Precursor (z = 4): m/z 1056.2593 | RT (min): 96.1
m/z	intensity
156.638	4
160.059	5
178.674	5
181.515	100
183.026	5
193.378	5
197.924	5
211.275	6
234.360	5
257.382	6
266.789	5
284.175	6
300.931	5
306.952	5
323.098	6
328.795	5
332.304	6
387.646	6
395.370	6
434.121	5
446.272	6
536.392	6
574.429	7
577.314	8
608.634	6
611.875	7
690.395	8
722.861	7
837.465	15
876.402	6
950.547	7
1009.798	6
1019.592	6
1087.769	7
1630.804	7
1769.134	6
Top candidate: GC[Carbamidomethyl]IGTPGFVSPEIWNDAPHM[Oxidation]PSGDVYALGVMLFIMLTGR
Match confidence: very low
Close rivals: GC[Carbamidomethyl]IGTPGFVSPEIWNDAPHMPSGDVYALGVM[Oxidation]LFIMLTGR [very low]
The peaks do not settle the modification site.
Peak assignments (best match): 446.27 y4; 577.31 y5; 690.40 y6; 837.47 y7; 950.55 y8

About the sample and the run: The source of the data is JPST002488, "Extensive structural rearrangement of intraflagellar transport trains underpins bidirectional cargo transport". Source organism: Chlamydomonas reinhardtii. The sample: strain: CC-4422 (dhc1b-3, mt+); genotype: dhc1b-3 temperature-sensitive dynein-2 heavy chain mutant; material: cilia; treatment: 34 °C for 10 hours, in situ DSSO cross-linking; medium: Tris-acetate-phosphate (TAP); extract: DSSO cross-linked peptides, size exclusion chromatography fraction; fraction: SEC B2. The protease here was trypsin. Which instrument? Orbitrap Eclipse.